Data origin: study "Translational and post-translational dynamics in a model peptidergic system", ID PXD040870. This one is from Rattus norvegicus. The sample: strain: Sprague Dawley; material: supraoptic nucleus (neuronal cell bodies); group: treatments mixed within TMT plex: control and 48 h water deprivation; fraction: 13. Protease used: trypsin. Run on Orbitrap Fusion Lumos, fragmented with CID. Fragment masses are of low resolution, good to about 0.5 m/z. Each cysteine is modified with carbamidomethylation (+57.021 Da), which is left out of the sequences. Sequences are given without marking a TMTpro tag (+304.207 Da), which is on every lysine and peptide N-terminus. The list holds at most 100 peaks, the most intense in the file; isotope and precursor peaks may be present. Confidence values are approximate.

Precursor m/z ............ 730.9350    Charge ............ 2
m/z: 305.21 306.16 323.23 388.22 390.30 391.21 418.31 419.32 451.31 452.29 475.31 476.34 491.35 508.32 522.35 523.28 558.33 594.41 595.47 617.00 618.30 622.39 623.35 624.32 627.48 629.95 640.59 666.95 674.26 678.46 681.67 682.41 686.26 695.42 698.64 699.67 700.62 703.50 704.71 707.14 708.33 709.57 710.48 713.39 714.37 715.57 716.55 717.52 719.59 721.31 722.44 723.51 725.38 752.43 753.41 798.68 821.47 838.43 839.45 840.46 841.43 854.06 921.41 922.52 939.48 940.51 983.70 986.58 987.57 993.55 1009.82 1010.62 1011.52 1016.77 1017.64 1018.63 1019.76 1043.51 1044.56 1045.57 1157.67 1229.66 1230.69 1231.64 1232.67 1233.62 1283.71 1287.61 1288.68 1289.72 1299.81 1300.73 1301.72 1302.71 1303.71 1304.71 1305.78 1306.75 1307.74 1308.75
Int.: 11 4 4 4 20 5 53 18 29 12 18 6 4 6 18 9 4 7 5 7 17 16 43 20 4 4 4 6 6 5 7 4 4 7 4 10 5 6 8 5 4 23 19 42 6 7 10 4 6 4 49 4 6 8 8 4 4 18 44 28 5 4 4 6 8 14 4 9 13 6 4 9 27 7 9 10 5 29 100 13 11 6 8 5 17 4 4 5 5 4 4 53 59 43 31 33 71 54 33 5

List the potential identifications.
IGFSETAK - very strong, 99%

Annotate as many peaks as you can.
b1 at 418.31 | y5 at 839.45 | y3 at 623.35 | y1 at 451.31 | y7 at 1043.51 | y5 iso1 at 840.46 | a1 at 390.30 | y3 iso1 at 624.32 | b1 iso1 at 419.32 | y2 at 522.35 | b2 at 475.31 | b5 at 838.43 | b3 at 622.39 | y1 iso1 at 452.29 | y6 at 986.58 | b7 at 1010.62 | b6 at 939.48 | y4 at 752.43 | a3 at 594.41 | b2 iso1 at 476.34 | b6-18 at 921.41

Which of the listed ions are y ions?
y1, y2, y3, y4, y5, y6 and y7.

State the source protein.
Vesicle-fusing ATPase (Nsf, Q9QUL6), residues 574 to 581.